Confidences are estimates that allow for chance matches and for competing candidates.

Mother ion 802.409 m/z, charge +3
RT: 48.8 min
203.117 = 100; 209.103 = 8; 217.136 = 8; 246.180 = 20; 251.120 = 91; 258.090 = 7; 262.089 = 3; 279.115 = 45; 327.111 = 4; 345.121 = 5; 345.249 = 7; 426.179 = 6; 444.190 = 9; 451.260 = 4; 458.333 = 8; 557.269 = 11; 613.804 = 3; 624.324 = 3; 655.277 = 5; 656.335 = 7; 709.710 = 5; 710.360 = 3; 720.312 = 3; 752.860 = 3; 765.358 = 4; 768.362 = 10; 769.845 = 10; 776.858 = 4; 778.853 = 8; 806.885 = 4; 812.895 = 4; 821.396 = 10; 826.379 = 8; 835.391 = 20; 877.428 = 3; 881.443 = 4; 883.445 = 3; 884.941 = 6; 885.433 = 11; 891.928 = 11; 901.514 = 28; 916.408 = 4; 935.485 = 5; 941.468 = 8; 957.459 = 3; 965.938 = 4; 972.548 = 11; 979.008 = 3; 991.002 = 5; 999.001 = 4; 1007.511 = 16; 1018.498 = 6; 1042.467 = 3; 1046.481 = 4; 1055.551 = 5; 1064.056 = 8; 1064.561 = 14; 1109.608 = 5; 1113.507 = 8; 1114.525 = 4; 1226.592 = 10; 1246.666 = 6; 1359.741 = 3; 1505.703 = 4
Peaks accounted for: 246.180 -> y2 +VK, 345.249 -> y3 +V, 458.333 -> y4 +L, 901.514 -> y8, 451.260 -> y8^2, 972.548 -> y9 +A, 1109.608 -> y10 +H, 1246.666 -> y11 +H, 1359.741 -> y12 +I, 935.485 -> y17^2, 979.008 -> y18^2 +S, 1007.511 -> y19^2 +G, 1064.056 -> y20^2 +L, 709.710 -> y20^3, 279.115 -> b2 +FM, 752.860 -> b14^2, 999.001 -> y19-NH3^2, 1055.551 -> y20-NH3^2, 916.408 -> b17-NH3^2, 965.938 -> b18-NH3^2, 251.120 -> a2, 209.103 -> int. HA, 258.090 -> int. PC[Carbamidomethyl], 327.111 -> int. PC[Carbamidomethyl]S-H2O, 345.121 -> int. PC[Carbamidomethyl]S, 444.190 -> int. PC[Carbamidomethyl]SV, 557.269 -> int. PC[Carbamidomethyl]SVL, 1064.561 -> y20^2 isotope
Peptide: FMLGSTSNHAIHHAPC[Carbamidomethyl]SVLVVK 0.99
PTMs: carbamidomethylation on C16
Calculated monoisotopic mass: 2404.2144 Da
Matched intensity: 52%
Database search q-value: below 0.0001
Source protein: Putative Universal stress protein UspA (NITMOv2_3819, A0A0K2GH77)
Neutral mass: 2404.205 Da

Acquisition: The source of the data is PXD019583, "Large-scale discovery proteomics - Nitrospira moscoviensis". Species of origin: Nitrospira moscoviensis. Conditions of this sample: run type: fraction series; strain: M-1; genome: NZ_CP011801.1; material: cells; medium: NOB mineral salts medium with nitrite; setting: membrane bioreactor, steady state; extract: soluble protein fraction, high pH reversed-phase fractionated; fraction: high pH fraction 8. Protein cleavage by trypsin. These spectra were measured on Q Exactive.